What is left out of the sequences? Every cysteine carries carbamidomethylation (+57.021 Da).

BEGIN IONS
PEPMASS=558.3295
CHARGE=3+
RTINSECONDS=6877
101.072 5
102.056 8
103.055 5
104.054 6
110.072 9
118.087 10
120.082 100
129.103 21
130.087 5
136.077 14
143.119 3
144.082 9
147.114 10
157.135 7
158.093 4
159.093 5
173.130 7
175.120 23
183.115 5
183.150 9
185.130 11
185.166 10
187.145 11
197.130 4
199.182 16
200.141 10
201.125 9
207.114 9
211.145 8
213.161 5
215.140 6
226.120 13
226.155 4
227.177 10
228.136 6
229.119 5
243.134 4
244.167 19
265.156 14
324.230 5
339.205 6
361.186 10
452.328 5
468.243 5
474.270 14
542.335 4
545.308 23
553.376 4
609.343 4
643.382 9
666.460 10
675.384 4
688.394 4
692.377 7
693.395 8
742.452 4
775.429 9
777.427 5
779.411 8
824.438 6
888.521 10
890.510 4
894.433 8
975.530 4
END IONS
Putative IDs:
* TIKPIIIDSFALADR, almost certain
PTMs: none | Molecular formula: C77H129N19O22 | Mass error: +6.4 ppm | Intensity explained: 39% | Cleavages seen: 10 of 14 | Source protein: Cex1p (CEX1, A0A1D8PS67) | Protein positions: 368-382 | Precursor neutral mass: 1671.967 Da
Peak assignments: [(120.082, "Imm-F"), (158.093, "y1-17"), (175.120, "y1"), (187.145, "a2"), (197.130, "b2-18"), (215.140, "b2"), (324.230, "int. PII"), (361.186, "y3"), (452.328, "int. IKPI"), (474.270, "y4"), (545.308, "y5"), (553.376, "b5"), (666.460, "b6"), (692.377, "y6"), (779.411, "y7"), (894.433, "y8")]

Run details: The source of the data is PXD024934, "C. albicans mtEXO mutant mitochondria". The sample was prepared from Candida albicans. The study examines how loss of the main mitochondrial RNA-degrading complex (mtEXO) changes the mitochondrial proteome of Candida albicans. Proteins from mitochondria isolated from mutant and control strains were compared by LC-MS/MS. Experimental condition: material: isolated mitochondria; extract: FASP trypsin digest. Protein digestion was performed with trypsin. The peptide ions were fragmented by HCD; the mass spectrometer was LTQ Orbitrap Elite.